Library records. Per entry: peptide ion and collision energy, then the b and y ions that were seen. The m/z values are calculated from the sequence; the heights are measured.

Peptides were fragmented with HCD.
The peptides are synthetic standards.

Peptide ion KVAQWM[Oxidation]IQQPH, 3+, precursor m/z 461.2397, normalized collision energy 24
156.077 212 y1
191.098 6 y3^2
228.171 58 b2
253.130 700 y2
255.127 87 y4^2
299.208 77 b3
307.176 213 b5^2
311.669 156 y5^2
380.694 775 b6^2
381.188 527 y3
385.187 187 y6^2
427.266 280 b4
437.236 82 b7^2
478.226 275 y7^2
501.266 43 b8^2
509.247 683 y4
542.256 55 y8^2
565.295 30 b9^2
577.774 54 y9^2
613.346 500 b5
622.331 999 y5
627.308 17 y10^2
760.381 431 b6
769.366 177 y6
873.465 96 b7
955.445 20 y7
1001.524 22 b8

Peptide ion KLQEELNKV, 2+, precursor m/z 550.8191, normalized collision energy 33
118.086 201 y1
242.186 440 b2
246.181 886 y2
360.224 359 y3
370.245 485 b3
473.308 251 y4
499.287 226 b4
602.351 171 y5
628.330 714 b5
731.393 264 y6
741.414 992 b6
855.457 999 b7
859.452 613 y7
972.536 722 y8
983.552 267 b8

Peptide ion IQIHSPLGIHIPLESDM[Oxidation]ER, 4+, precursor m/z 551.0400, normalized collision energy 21
242.150 179 b2
283.616 42 y4^2
290.166 84 b5^2
304.162 72 y2
327.132 509 y5^2
391.653 79 y6^2
395.235 59 b7^2
403.908 273 b11^3
436.259 139 b12^3
451.197 147 y3
473.954 271 b13^3
492.293 59 b4
496.721 999 y8^2
516.968 520 b14^3
541.612 198 y14^3
545.979 73 b15^3
548.817 636 b10^2
553.263 81 y9^2
566.224 264 y4
570.622 57 y15^3
579.325 117 b5
605.359 662 b11^2
616.309 57 y16^3
653.256 830 y5
653.885 156 b12^2
654.003 349 y17^3
696.690 252 y18^3
706.846 145 y12^2
710.427 820 b13^2
774.948 588 b14^2
782.299 229 y6
811.914 96 y14^2
818.464 36 b15^2
875.978 53 b16^2
895.383 39 y7
959.567 51 b9
992.435 156 y8

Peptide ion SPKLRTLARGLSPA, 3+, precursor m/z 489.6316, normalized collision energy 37
157.097 253 b3^2
185.092 145 b2
187.108 999 y2
274.140 56 y3
291.690 23 b5^2
313.187 28 b3
512.325 37 b9^2
521.312 51 y10^2
540.835 66 b10^2
577.854 298 y11^2
582.372 52 b5
597.378 479 b11^2
640.893 519 b12^2
641.901 947 y12^2
671.383 41 y7
690.428 309 y13^2
784.468 19 y8
885.515 41 y9

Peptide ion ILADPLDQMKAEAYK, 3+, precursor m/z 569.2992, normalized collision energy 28
147.113 41 y1
227.175 210 b2
298.213 21 b3
310.176 29 y2
381.213 36 y3
413.239 18 b4
484.747 8 y8^2
510.256 13 y4
542.261 32 y9^2
581.293 31 y5
598.803 26 y10^2
647.329 999 y11^2
704.842 187 y12^2
709.388 27 y6
740.361 708 y13^2
796.903 224 y14^2
840.428 28 y7
968.487 34 y8
1083.514 61 y9
1196.598 19 y10
1293.651 18 y11

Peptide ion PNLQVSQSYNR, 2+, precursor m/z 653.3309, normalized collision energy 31
175.119 89 y1
212.103 999 b2
289.162 58 y2
325.187 528 b3
377.678 7 y6^2
452.225 60 y3
453.246 327 b4
491.241 16 y8^2
539.257 183 y4
547.783 17 y9^2
552.314 140 b5
639.346 24 b6
667.316 150 y5
754.348 909 y6
767.405 13 b7
853.416 683 y7
981.475 496 y8
1094.559 396 y9
1208.602 186 y10

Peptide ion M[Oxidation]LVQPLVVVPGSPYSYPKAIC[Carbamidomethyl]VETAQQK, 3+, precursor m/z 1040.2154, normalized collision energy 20
261.127 291 b2
360.195 559 b3
403.230 11 y3
488.254 531 b4
575.315 15 y5
686.866 21 y12^2
698.391 76 b6
797.459 150 b7
896.527 97 b8
941.972 21 y16^2
963.456 35 y8
985.488 21 y17^2
995.596 115 b9
1062.525 528 y19^2
1112.059 254 y20^2
1161.594 340 y21^2
1211.128 124 y22^2
1267.670 64 y23^2
1316.196 999 y24^2
1380.225 202 y25^2
1429.760 46 y26^2

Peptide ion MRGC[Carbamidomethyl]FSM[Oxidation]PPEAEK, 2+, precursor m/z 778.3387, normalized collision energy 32
147.113 425 y1
276.155 266 y2
288.149 122 b2
347.193 463 y3
573.288 271 y5
605.246 172 b10^2
670.341 979 y6
739.301 210 b6
886.337 999 b7
1209.485 216 b10
1409.565 117 b12

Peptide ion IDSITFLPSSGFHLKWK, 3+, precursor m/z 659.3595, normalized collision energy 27
147.113 63 y1
229.118 501 b2
316.150 348 b3
333.192 98 y2
429.234 32 b4
461.287 49 y3
501.780 16 y8^2
530.282 24 b5
545.296 32 y9^2
574.371 20 y4
593.822 999 y10^2
650.364 433 y11^2
677.350 36 b6
711.430 32 y5
723.898 313 y12^2
774.422 931 y13^2
830.964 123 y14^2
858.498 10 y6
874.480 457 y15^2
915.520 39 y7
931.994 306 y16^2
1002.552 46 y8
1089.584 49 y9
1186.637 611 y10
1299.721 52 y11
1402.700 9 b13
1446.789 20 y12

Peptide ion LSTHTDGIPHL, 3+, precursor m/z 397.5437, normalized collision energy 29
132.102 167 y1
201.123 79 b2
269.161 321 y2
366.214 999 y3
445.230 483 y8^2
495.754 99 y9^2
530.265 240 b10^2
536.319 102 y5
539.270 589 y10^2
540.278 77 b5
651.346 138 y6
712.326 388 b7
752.394 291 y7

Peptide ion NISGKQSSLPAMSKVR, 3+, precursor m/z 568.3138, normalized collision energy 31
175.119 73 y1
228.134 208 b2
245.161 8 y4^2
274.187 21 y2
310.681 32 y5^2
314.674 3 b6^2
315.166 29 b3
346.200 32 y6^2
358.190 7 b7^2
372.188 6 b4
394.726 999 y7^2
401.706 25 b8^2
402.282 31 y3
451.268 37 y8^2
458.248 21 b9^2
489.314 145 y4
494.784 5 y9^2
500.283 17 b5
506.775 8 b10^2
538.300 13 y10^2
542.293 16 b11^2
602.329 34 y11^2
620.355 220 y5
628.341 17 b6
666.377 28 y12^2
691.392 190 y6
694.888 57 y13^2
715.373 18 b7
715.377 18 b14^2
738.404 436 y14^2
788.445 761 y7
794.946 11 y15^2
802.405 129 b8
901.529 29 y8
915.489 86 b9
988.561 26 y9
1075.593 44 y10
1083.579 8 b11
1203.651 22 y11

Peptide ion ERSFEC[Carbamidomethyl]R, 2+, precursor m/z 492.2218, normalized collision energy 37
175.119 999 y1
286.151 133 b2
335.150 602 y2
427.701 268 y6^2
464.192 98 y3
520.251 80 b4
649.294 359 b5
698.293 604 y5

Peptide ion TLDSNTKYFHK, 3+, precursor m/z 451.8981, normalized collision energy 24
147.113 81 y1
215.139 100 b2
284.172 14 y2
431.240 18 y3
469.248 14 y7^2
512.764 75 y8^2
570.278 999 y9^2
594.303 23 y4
626.820 227 y10^2

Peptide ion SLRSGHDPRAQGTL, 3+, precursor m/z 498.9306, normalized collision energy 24
132.102 493 y1
201.123 6 b2
233.150 135 y2
290.171 31 y3
319.672 226 b6^2
357.224 7 b3
371.714 97 y7^2
377.186 999 b7^2
418.230 7 y4
425.712 8 b8^2
429.227 12 y8^2
489.267 14 y5
497.757 12 y9^2
501.278 16 b5
503.762 24 b9^2
539.281 28 b10^2
603.310 160 b11^2
631.821 327 b12^2
638.337 41 b6
645.368 6 y6
647.834 12 y12^2
682.345 974 b13^2
742.421 410 y7
753.364 441 b7
857.448 53 y8